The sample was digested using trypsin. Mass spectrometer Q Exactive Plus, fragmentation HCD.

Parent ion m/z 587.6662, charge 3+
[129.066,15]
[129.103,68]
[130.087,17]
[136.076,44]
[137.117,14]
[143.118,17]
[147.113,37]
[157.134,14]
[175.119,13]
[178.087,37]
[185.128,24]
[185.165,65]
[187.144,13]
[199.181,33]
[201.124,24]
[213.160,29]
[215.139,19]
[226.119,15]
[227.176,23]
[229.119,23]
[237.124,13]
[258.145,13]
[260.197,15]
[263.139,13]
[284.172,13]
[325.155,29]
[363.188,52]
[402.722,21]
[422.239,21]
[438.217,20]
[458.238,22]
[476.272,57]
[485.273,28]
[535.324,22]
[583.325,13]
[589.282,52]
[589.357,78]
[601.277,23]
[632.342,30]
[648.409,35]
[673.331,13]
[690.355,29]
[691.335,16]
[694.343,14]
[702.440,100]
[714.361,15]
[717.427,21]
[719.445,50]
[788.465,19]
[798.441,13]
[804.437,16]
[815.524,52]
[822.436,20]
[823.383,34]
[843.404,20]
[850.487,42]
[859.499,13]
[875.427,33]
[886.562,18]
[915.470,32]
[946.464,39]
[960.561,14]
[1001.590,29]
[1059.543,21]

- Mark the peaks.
  129.066 -> b2+; 129.103 -> y1-H2O+; 130.087 -> y1-NH3+; 147.113 -> y1+; 258.145 -> y2-H2O+; 363.188 -> y3+; 438.217 -> b8++; 476.272 -> y4+; 485.273 -> b5+; 589.357 -> y5+; 632.342 -> b6+; 702.440 -> y6+; 815.524 -> y7+; 875.427 -> b8+; 886.562 -> y8+; 946.464 -> b9+; 1001.590 -> y9+; 1059.543 -> b10+

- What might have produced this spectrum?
  GAKVEFQDALLLLSEK (prob. 0.99)

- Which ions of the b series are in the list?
  b2, b5, b6, b8, b9 and b10.